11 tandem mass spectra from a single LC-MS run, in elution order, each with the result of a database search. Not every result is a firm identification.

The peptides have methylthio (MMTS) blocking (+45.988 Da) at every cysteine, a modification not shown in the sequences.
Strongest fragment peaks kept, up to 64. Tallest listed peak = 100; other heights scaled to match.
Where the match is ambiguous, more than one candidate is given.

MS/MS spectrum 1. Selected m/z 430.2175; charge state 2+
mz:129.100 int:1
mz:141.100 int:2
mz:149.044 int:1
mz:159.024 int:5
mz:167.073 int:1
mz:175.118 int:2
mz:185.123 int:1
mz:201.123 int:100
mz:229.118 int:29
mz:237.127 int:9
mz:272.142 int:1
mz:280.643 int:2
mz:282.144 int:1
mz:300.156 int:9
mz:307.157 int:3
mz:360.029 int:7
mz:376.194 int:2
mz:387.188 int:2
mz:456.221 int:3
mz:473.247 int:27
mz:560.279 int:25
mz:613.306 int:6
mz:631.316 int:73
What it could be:
1) VEAQEQR (confidence 0.35)
2) something unlisted (confidence 0.65)
Peak identities:
mz:129.100 int:1 [?]
mz:141.100 int:2 [?]
mz:149.044 int:1 [?]
mz:159.024 int:5 [?]
mz:167.073 int:1 [?]
mz:175.118 int:2 [y1]
mz:185.123 int:1 [?]
mz:201.123 int:100 [a2]
mz:229.118 int:29 [b2]
mz:237.127 int:9 [?]
mz:272.142 int:1 [?]
mz:280.643 int:2 [y4^2]
mz:282.144 int:1 [b3-H2O]
mz:300.156 int:9 [b3]
mz:307.157 int:3 [y5-H2O^2]
mz:360.029 int:7 [?]
mz:376.194 int:2 [?]
mz:387.188 int:2 [?]
mz:456.221 int:3 [?]
mz:473.247 int:27 [?]
mz:560.279 int:25 [y4]
mz:613.306 int:6 [y5-H2O]
mz:631.316 int:73 [y5]

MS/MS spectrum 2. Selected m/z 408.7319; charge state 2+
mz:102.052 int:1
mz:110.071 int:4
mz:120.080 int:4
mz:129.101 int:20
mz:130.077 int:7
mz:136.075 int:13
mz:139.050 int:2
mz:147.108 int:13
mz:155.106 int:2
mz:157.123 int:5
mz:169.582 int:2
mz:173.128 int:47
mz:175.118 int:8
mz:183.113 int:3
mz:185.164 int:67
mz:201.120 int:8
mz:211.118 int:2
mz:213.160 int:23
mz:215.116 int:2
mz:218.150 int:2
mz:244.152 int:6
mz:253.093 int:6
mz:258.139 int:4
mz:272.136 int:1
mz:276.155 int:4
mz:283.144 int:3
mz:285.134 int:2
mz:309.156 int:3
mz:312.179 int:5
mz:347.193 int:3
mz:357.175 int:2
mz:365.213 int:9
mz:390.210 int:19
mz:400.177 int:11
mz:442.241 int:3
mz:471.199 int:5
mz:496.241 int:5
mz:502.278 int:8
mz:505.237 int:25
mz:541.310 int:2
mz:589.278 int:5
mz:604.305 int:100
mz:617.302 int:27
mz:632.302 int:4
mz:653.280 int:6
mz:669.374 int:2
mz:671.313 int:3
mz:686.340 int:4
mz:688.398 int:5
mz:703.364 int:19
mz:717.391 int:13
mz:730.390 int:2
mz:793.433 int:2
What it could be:
1) VIVDTNR (confidence 0.90)
Peak identities:
mz:102.052 int:1 [?]
mz:110.071 int:4 [?]
mz:120.080 int:4 [?]
mz:129.101 int:20 [?]
mz:130.077 int:7 [?]
mz:136.075 int:13 [?]
mz:139.050 int:2 [?]
mz:147.108 int:13 [?]
mz:155.106 int:2 [?]
mz:157.123 int:5 [?]
mz:169.582 int:2 [?]
mz:173.128 int:47 [?]
mz:175.118 int:8 [y1]
mz:183.113 int:3 [?]
mz:185.164 int:67 [a2]
mz:201.120 int:8 [?]
mz:211.118 int:2 [?]
mz:213.160 int:23 [b2]
mz:215.116 int:2 [?]
mz:218.150 int:2 [?]
mz:244.152 int:6 [?]
mz:253.093 int:6 [?]
mz:258.139 int:4 [?]
mz:272.136 int:1 [y2-NH3]
mz:276.155 int:4 [?]
mz:283.144 int:3 [?]
mz:285.134 int:2 [?]
mz:309.156 int:3 [?]
mz:312.179 int:5 [?]
mz:347.193 int:3 [?]
mz:357.175 int:2 [?]
mz:365.213 int:9 [?]
mz:390.210 int:19 [y3]
mz:400.177 int:11 [?]
mz:442.241 int:3 [?]
mz:471.199 int:5 [?]
mz:496.241 int:5 [?]
mz:502.278 int:8 [?]
mz:505.237 int:25 [y4]
mz:541.310 int:2 [?]
mz:589.278 int:5 [?]
mz:604.305 int:100 [y5]
mz:617.302 int:27 [?]
mz:632.302 int:4 [?]
mz:653.280 int:6 [?]
mz:669.374 int:2 [?]
mz:671.313 int:3 [?]
mz:686.340 int:4 [?]
mz:688.398 int:5 [?]
mz:703.364 int:19 [?]
mz:717.391 int:13 [y6]
mz:730.390 int:2 [?]
mz:793.433 int:2 [?]

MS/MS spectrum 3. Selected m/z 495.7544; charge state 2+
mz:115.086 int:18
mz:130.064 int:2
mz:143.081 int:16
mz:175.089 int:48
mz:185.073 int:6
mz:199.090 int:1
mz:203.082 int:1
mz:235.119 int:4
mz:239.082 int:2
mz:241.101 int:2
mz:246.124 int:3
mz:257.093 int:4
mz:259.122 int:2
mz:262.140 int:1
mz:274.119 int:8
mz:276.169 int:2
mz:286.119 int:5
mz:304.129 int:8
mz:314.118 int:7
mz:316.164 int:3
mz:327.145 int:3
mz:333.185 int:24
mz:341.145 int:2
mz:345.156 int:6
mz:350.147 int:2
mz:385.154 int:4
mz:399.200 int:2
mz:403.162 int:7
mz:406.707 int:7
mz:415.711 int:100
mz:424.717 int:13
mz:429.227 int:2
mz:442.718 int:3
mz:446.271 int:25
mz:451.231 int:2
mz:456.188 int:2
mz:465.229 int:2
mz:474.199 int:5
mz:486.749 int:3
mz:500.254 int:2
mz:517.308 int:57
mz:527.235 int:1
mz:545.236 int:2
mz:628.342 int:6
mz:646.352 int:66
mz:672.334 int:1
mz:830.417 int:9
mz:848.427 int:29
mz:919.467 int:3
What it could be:
1) MAAAEVRDK (confidence 0.35)
2) something unlisted (confidence 0.65)
Peak identities:
mz:115.086 int:18 [int. AA-CO]
mz:130.064 int:2 [?]
mz:143.081 int:16 [int. AA]
mz:175.089 int:48 [a2]
mz:185.073 int:6 [b2-H2O]
mz:199.090 int:1 [?]
mz:203.082 int:1 [b2]
mz:235.119 int:4 [?]
mz:239.082 int:2 [?]
mz:241.101 int:2 [?]
mz:246.124 int:3 [a3]
mz:257.093 int:4 [?]
mz:259.122 int:2 [?]
mz:262.140 int:1 [y2]
mz:274.119 int:8 [b3]
mz:276.169 int:2 [?]
mz:286.119 int:5 [?]
mz:304.129 int:8 [?]
mz:314.118 int:7 [?]
mz:316.164 int:3 [?]
mz:327.145 int:3 [b4-H2O]
mz:333.185 int:24 [?]
mz:341.145 int:2 [?]
mz:345.156 int:6 [b4]
mz:350.147 int:2 [?]
mz:385.154 int:4 [?]
mz:399.200 int:2 [?]
mz:403.162 int:7 [?]
mz:406.707 int:7 [?]
mz:415.711 int:100 [?]
mz:424.717 int:13 [?]
mz:429.227 int:2 [?]
mz:442.718 int:3 [?]
mz:446.271 int:25 [?]
mz:451.231 int:2 [?]
mz:456.188 int:2 [b5-H2O]
mz:465.229 int:2 [?]
mz:474.199 int:5 [b5]
mz:486.749 int:3 [p-H2O^2]
mz:500.254 int:2 [?]
mz:517.308 int:57 [y4]
mz:527.235 int:1 [?]
mz:545.236 int:2 [?]
mz:628.342 int:6 [y5-H2O]
mz:646.352 int:66 [y5]
mz:672.334 int:1 [?]
mz:830.417 int:9 [?]
mz:848.427 int:29 [?]
mz:919.467 int:3 [?]

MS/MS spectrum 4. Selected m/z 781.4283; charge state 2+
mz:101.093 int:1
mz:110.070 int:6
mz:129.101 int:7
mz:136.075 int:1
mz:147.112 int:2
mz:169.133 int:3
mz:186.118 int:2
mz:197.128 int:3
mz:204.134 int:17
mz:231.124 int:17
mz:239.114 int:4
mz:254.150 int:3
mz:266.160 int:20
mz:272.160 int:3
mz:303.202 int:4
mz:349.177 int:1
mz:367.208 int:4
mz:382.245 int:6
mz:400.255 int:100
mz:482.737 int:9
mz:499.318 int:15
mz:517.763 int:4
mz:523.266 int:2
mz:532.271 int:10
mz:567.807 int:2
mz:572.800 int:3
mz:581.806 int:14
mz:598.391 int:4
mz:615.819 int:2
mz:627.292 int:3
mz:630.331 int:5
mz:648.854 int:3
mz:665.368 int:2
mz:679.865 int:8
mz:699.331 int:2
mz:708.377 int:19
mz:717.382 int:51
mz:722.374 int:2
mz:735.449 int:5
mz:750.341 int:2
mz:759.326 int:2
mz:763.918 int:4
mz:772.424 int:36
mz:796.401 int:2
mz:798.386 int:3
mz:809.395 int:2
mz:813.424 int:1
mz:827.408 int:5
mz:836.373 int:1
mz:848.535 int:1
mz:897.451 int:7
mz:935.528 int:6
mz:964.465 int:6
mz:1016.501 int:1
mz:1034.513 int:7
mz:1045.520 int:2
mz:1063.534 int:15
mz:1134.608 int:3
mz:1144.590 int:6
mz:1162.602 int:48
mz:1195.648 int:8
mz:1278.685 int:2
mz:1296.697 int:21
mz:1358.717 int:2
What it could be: unassigned

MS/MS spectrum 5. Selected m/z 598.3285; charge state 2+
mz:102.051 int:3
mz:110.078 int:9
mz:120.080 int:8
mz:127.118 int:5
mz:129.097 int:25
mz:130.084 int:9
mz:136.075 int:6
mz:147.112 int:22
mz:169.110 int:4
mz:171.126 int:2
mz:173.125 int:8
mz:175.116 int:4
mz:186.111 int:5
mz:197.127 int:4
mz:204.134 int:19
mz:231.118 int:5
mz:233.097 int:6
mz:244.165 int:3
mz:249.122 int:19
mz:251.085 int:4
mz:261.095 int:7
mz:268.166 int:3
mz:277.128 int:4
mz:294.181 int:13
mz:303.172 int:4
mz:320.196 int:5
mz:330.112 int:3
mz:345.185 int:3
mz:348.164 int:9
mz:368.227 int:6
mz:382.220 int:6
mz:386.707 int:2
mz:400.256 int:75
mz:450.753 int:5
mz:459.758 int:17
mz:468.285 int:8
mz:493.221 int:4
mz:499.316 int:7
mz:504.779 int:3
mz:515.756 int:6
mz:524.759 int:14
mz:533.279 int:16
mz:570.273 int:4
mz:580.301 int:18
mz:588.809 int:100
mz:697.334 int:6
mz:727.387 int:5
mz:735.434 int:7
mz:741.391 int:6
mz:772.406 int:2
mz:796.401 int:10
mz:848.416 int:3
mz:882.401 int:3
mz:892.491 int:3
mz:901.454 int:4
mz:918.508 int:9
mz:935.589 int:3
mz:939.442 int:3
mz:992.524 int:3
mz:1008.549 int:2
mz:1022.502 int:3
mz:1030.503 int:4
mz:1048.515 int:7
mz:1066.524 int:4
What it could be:
1) MESLHVVPVGK (confidence 0.75)
2) something unlisted (confidence 0.25)
Peak identities:
mz:102.051 int:3 [?]
mz:110.078 int:9 [?]
mz:120.080 int:8 [?]
mz:127.118 int:5 [?]
mz:129.097 int:25 [?]
mz:130.084 int:9 [y1-NH3]
mz:136.075 int:6 [?]
mz:147.112 int:22 [y1]
mz:169.110 int:4 [?]
mz:171.126 int:2 [?]
mz:173.125 int:8 [?]
mz:175.116 int:4 [?]
mz:186.111 int:5 [?]
mz:197.127 int:4 [?]
mz:204.134 int:19 [y2]
mz:231.118 int:5 [?]
mz:233.097 int:6 [a2]
mz:244.165 int:3 [?]
mz:249.122 int:19 [?]
mz:251.085 int:4 [?]
mz:261.095 int:7 [b2]
mz:268.166 int:3 [?]
mz:277.128 int:4 [?]
mz:294.181 int:13 [?]
mz:303.172 int:4 [?]
mz:320.196 int:5 [?]
mz:330.112 int:3 [b3-H2O]
mz:345.185 int:3 [?]
mz:348.164 int:9 [?]
mz:368.227 int:6 [y7^2]
mz:382.220 int:6 [?]
mz:386.707 int:2 [?]
mz:400.256 int:75 [y4]
mz:450.753 int:5 [?]
mz:459.758 int:17 [?]
mz:468.285 int:8 [y9^2]
mz:493.221 int:4 [?]
mz:499.316 int:7 [y5]
mz:504.779 int:3 [?]
mz:515.756 int:6 [?]
mz:524.759 int:14 [?]
mz:533.279 int:16 [?]
mz:570.273 int:4 [?]
mz:580.301 int:18 [?]
mz:588.809 int:100 [?]
mz:697.334 int:6 [b6]
mz:727.387 int:5 [?]
mz:735.434 int:7 [?]
mz:741.391 int:6 [?]
mz:772.406 int:2 [?]
mz:796.401 int:10 [b7]
mz:848.416 int:3 [?]
mz:882.401 int:3 [?]
mz:892.491 int:3 [?]
mz:901.454 int:4 [?]
mz:918.508 int:9 [?]
mz:935.589 int:3 [?]
mz:939.442 int:3 [?]
mz:992.524 int:3 [b9]
mz:1008.549 int:2 [?]
mz:1022.502 int:3 [?]
mz:1030.503 int:4 [?]
mz:1048.515 int:7 [?]
mz:1066.524 int:4 [?]

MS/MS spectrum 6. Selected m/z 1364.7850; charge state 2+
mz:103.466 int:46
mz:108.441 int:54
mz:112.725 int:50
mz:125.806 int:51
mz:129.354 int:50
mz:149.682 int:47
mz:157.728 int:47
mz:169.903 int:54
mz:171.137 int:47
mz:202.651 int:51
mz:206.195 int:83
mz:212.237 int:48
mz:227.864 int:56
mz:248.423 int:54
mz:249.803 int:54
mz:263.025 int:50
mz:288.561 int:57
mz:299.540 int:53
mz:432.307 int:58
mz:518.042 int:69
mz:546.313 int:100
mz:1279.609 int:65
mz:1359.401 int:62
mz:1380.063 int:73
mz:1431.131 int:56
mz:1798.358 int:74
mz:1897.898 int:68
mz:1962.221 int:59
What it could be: not identified

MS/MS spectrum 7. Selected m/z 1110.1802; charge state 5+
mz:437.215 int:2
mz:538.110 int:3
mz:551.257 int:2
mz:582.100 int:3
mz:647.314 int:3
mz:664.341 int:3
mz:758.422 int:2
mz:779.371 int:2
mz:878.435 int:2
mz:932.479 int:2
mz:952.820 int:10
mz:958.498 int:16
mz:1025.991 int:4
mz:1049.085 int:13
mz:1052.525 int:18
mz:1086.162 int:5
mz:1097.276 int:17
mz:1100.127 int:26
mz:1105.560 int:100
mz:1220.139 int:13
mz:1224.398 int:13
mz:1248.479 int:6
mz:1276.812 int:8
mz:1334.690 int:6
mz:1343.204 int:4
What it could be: no confident match

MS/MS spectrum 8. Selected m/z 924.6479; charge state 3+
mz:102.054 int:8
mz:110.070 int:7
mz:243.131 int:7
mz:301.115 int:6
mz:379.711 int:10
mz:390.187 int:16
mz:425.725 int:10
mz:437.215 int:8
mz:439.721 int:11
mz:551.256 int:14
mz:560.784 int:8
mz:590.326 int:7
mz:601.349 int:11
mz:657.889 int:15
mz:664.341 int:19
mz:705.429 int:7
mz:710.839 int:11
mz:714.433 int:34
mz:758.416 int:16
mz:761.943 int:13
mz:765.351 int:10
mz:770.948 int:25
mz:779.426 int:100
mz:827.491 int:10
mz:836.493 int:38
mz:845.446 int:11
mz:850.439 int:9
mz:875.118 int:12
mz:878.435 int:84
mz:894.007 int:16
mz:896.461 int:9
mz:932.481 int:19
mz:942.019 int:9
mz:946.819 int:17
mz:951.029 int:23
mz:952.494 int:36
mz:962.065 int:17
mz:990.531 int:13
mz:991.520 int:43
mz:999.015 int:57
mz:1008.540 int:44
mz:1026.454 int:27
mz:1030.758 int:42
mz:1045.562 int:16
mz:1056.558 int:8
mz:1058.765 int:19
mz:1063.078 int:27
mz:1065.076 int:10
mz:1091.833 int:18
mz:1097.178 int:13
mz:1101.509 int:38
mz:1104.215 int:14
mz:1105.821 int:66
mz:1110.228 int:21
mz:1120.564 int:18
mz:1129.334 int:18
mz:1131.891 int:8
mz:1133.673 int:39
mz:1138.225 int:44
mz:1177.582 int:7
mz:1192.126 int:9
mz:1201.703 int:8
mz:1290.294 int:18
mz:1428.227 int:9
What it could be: unassigned

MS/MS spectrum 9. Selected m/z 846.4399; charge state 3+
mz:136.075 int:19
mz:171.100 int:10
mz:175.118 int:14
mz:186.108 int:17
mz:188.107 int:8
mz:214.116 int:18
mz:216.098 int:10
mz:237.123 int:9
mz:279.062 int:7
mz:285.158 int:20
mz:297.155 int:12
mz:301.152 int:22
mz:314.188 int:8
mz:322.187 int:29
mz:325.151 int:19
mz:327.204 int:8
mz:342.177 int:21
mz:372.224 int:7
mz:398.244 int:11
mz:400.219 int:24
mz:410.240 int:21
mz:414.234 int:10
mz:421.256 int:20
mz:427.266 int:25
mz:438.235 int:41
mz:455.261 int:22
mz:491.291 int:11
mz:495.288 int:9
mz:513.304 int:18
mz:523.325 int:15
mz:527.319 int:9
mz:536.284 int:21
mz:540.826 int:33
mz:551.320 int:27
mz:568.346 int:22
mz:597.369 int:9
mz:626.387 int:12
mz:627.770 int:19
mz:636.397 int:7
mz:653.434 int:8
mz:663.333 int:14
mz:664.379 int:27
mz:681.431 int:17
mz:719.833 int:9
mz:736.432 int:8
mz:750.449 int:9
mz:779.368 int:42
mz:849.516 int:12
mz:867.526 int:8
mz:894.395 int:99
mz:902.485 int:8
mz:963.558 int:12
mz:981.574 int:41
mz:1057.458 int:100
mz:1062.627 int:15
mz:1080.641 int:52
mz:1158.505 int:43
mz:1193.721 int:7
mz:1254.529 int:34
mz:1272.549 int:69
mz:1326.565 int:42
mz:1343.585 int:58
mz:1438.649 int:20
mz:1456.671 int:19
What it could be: unknown
Some peaks fit a peptide that may have been co-isolated: LGNGLLLSVNVLANTYDNEDVFR [z=3] - y1 175.118, b3 285.158, y2 322.187, b4 342.177, y3 421.256, b5 455.261, y4 536.284, b6 568.346, b7 681.431, y6 779.368, b9 867.526, y7 894.395, b10 981.574, y8 1057.458, b11 1080.641, y9 1158.505, b12 1193.721, y10 1272.549, y11 1343.585, y12 1456.671

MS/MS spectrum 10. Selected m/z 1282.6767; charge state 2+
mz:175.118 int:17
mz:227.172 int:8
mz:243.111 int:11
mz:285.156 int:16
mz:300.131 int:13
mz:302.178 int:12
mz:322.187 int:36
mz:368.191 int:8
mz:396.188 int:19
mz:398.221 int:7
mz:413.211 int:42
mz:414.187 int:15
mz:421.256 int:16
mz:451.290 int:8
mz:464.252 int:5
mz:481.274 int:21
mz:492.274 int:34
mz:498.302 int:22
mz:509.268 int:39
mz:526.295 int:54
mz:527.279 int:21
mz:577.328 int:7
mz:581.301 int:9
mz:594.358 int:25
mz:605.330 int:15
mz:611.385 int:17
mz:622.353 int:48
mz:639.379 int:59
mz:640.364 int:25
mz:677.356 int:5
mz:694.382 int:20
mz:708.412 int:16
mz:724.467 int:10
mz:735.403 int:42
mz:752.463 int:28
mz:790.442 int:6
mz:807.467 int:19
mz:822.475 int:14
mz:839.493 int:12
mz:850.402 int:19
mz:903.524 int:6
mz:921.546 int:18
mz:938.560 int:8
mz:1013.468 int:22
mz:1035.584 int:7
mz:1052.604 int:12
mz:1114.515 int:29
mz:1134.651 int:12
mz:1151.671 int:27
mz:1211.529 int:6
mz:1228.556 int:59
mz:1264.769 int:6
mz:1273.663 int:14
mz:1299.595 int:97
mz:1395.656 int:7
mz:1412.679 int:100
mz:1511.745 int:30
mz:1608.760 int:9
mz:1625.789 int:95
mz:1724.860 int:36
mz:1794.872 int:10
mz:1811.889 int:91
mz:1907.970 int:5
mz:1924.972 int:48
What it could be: no reliable match

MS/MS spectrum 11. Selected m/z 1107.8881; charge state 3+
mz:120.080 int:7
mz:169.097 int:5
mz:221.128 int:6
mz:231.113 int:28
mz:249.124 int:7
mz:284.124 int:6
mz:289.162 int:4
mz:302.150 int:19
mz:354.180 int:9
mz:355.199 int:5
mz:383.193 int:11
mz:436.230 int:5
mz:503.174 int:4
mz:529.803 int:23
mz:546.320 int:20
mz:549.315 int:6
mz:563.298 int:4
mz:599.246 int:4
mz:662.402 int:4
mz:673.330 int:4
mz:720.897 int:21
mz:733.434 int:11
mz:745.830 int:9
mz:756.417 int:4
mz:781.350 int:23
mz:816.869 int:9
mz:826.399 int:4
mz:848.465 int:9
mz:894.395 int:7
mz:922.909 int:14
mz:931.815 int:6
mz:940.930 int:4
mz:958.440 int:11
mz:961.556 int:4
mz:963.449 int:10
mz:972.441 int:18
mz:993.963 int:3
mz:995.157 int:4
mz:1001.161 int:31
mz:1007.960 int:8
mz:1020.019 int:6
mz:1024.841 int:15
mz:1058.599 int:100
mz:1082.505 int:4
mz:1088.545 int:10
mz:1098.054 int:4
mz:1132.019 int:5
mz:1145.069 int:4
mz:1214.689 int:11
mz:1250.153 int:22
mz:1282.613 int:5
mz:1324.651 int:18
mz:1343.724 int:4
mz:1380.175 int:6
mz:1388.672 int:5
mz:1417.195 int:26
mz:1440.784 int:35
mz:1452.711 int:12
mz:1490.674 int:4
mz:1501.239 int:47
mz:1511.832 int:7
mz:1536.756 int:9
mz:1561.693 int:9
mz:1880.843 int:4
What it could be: unassigned

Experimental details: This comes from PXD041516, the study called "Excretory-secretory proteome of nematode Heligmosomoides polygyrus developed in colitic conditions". Organism(s): Heligmosomoides polygyrus bakeri. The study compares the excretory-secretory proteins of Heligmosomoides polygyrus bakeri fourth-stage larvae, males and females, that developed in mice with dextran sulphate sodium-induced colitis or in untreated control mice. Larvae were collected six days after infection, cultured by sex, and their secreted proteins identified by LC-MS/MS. The sample: material: excretory-secretory products; time: L4 stage (6 days post infection). The protease used was trypsin. The peptides were measured on LTQ Orbitrap Elite.